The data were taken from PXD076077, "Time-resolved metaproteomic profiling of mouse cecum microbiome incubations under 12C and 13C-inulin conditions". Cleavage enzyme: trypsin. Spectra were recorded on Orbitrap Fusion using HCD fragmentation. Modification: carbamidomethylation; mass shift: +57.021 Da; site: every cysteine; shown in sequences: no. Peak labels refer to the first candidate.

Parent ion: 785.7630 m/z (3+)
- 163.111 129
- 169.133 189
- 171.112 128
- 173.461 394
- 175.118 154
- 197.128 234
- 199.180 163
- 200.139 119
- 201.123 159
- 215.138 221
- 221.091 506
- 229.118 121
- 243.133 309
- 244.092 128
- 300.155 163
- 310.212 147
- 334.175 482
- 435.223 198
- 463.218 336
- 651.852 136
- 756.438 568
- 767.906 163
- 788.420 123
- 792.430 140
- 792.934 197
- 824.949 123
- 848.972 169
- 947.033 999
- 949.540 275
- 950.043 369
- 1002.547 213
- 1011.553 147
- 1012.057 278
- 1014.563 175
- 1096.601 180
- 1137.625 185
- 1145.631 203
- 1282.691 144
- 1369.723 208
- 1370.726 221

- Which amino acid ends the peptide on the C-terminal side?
  Lysine, i.e. K.

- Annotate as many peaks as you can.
  169.133 int(PV-CO) | 171.112 int(GI) | 197.128 int(PV) | 201.123 int(LS) | 215.138 int(IT) | 221.091 b2 | 243.133 int(IE) | 300.155 int(GIE) | 310.212 int(PVI) | 334.175 b3 | 435.223 a4 | 463.218 b4 | 756.438 y6 | 792.430 y13²⁺ | 792.934 y13²⁺ M+1 | 848.972 y14²⁺ | 947.033 y16²⁺ | 1002.547 y17-H2O²⁺ | 1011.553 y17²⁺ | 1012.057 y17²⁺ M+1 | 1096.601 y19²⁺ | 1145.631 y9 | 1282.691 y10 | 1369.723 y11 | 1370.726 y11 M+1

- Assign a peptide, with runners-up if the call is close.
  YGIEPVITLSHFEIPYHLVK
Estimated confidence: 0.99

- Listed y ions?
  y6, y9, y10, y11, y13, y14, y16, y17 and y19.

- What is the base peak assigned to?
  The identity of the m/z 947.033 peak is y16²⁺: the last 16 residues (PVITLSHFEIPYHLVK), charge 2+.

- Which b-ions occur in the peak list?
  b2, b3 and b4.